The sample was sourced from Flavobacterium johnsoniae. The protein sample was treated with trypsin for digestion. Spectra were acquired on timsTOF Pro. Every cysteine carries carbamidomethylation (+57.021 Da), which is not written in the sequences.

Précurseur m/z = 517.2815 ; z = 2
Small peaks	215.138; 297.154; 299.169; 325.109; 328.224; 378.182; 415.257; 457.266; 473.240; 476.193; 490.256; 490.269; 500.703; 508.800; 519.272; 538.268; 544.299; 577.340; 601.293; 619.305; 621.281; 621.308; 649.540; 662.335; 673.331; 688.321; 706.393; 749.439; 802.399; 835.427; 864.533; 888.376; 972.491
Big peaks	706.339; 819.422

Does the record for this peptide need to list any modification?
No, none to report.

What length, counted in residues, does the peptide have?
Length: 9 residues.

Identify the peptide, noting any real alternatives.
#1 TIISELSDR - very high

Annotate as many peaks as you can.
819.422,y7
706.339,y6
619.305,y5
328.224,b3
688.321,y6-H2O
601.293,y5-H2O
215.138,b2
473.240,y4-NH3
544.299,b5
802.399,y7-NH3
415.257,b4

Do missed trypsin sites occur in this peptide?
No site was missed.

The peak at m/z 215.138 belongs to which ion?
m/z: 215.138 | Ion: b2 | Description: the first 2 residues (TI), charge 1+

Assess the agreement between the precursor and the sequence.
m/z (calc) = 517.2798; error = +3.2 ppm.